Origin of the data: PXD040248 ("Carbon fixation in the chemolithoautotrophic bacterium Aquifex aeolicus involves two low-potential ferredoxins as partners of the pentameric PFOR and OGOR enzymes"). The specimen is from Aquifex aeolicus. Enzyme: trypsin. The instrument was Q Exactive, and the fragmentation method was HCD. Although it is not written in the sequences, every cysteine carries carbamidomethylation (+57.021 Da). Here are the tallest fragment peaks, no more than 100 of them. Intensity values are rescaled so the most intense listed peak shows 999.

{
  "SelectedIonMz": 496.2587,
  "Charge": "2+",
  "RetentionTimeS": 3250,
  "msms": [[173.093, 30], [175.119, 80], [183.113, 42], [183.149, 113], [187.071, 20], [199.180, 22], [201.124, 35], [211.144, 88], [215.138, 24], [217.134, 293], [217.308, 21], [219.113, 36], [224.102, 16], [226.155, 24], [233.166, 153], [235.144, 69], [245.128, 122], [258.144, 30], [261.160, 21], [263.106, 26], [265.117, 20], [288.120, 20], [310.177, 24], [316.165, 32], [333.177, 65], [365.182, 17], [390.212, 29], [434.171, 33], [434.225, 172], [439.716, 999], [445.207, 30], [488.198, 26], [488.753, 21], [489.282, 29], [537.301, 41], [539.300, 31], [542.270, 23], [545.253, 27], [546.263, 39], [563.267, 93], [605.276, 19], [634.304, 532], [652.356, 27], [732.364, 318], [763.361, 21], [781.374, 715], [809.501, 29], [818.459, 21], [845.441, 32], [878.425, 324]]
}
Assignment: LPFAETGEK
Certainty: 0.99
Formula: C45H70N10O15 | Monoisotopic mass: 990.5022 Da | Precursor mass error: +0.6 ppm | Explained intensity: 74% | Bond coverage: 6 of 8 | Neutral mass: 990.503 Da
Fragment ions: 183.15: a2 | 187.07: int. GE | 211.14: b2 | 217.13: int. PF-CO | 219.11: int. FA | 245.13: int. PF | 258.14: y2-H2O | 288.12: int. ETG | 316.17: int. PFA | 333.18: y3 | 434.23: y4 | 439.72: y8²⁺ | 445.21: int. PFAE | 545.25: y5-H2O | 563.27: y5 | 634.30: y6 | 763.36: y7-H2O | 781.37: y7 | 878.43: y8